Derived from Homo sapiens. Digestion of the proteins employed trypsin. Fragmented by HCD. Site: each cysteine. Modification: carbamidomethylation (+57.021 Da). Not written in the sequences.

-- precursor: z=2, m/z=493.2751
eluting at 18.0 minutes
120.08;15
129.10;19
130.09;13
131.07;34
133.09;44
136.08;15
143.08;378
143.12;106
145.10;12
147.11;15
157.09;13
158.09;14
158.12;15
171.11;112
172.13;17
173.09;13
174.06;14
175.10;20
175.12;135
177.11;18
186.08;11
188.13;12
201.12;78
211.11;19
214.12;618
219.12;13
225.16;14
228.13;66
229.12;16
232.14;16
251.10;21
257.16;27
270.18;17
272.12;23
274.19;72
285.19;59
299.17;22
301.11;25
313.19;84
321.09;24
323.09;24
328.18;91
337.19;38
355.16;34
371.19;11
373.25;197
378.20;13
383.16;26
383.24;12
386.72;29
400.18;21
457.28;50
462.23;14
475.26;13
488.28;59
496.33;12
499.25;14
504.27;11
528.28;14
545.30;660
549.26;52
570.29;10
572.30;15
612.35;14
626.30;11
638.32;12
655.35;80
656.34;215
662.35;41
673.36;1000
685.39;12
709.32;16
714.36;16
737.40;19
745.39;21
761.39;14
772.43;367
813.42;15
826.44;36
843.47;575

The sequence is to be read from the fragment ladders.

The precursor at m/z 493.2751, charge 2+, has a neutral mass of 984.536 Da.

y series read C-terminus first; origin at water plus a proton (19.018):
y1 175.12: +156.10 = R
y2 274.19: +99.07 = V
y3 373.25: +99.06 = V
y4 488.28: +115.03 = D
y5 545.30: +57.02 = G
y6 673.36: +128.06 = Q
y7 772.43: +99.07 = V
y8 843.47: +71.04 = A
Final y -> MH+: 142.07 = maybe A + A

b ions: N-terminus first, starting mass one proton (1.007):
b? 143.08: +142.07 = maybe A + A
b? 214.12: +71.04 = A
b? 313.19: +99.07 = V

Putting the steps together: [142.07 Da]AVQGDVVR. This is not a full sequence.

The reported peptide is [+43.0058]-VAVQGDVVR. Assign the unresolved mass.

Gap 142.07 -> [+43.0058]-V (142.074)
Its calculated mass is 984.535 Da, and the precursor gives 984.536.

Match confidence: very high
What each peak is: y(1) +R 175.12, y(2) +V 274.19, y(3) +V 373.25, y(4) +D 488.28, y(5) +G 545.30, y(6) +Q 673.36, y(6)²⁺ 337.19, y(7) +V 772.43, y(7)²⁺ 386.72, y(8) +A 843.47, b(1) +[+43.0058]-V 143.08, b(2) +A 214.12, b(3) +V 313.19, y(1)-NH3 158.09, y(2)-NH3 257.16, y(5)-NH3 528.28, y(6)-H2O 655.35, y(6)-NH3 656.34, y(6)-H2O²⁺ 328.18, y(7)-NH3²⁺ 378.20, y(8)-NH3 826.44, a(3) 285.19, int(AV-CO) 143.12, int(AV) 171.11, int(VQ) 228.13, int(GDV) 272.12, int(AVQ) 299.17, int(QGD) 301.11, int(GDVV) 371.19, int(VQGD) 400.18